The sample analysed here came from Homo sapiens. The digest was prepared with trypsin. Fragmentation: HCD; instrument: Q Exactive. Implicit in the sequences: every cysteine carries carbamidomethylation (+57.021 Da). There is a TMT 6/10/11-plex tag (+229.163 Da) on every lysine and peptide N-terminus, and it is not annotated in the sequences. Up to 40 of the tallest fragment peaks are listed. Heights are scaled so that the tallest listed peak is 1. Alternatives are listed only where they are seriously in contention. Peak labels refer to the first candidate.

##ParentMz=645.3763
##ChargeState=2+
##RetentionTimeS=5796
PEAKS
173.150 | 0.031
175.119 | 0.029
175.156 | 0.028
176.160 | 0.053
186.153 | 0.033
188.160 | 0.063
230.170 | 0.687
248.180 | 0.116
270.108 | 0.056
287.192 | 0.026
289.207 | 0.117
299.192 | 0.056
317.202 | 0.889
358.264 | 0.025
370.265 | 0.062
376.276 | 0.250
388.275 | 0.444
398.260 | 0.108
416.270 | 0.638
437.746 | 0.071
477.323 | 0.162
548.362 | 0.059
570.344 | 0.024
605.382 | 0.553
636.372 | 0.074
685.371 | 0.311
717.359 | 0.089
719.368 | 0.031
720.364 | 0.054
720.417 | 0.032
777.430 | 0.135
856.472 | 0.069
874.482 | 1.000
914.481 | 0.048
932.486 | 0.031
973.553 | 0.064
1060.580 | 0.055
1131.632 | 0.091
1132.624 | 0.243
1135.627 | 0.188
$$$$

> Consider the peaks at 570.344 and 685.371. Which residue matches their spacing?
The gap amounts to 115.027; the matching residue is aspartate (D) at residue mass 115.027.

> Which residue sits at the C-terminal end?
Residue: lysine (K).

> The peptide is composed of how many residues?
9 residues.

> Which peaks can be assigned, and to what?
376.276	y1
477.323	y2
548.362	y3
605.382	y4
777.430	y6
874.482	y7
437.746	y7++
973.553	y8
317.202	b1
416.270	b2
570.344	b4
685.371	b5
914.481	b8
358.264	y1-H2O
856.472	y7-H2O
398.260	b2-H2O
289.207	a1
388.275	a2
636.372	precursor-H2O++
270.108	int(PGD)
230.170	intact tag

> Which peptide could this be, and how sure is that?
SVPGDGATK
Confidence: 0.99
Next best: none found

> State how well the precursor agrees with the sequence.
theoretical_mz=645.3769; error=-0.9 ppm.

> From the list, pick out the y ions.
y1, y2, y3, y4, y6, y7 and y8.

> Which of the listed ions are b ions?
b1, b2, b4, b5 and b8.

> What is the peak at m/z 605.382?
Peak m/z 605.382 -> y4: the last 4 residues (GATK), charge 1+.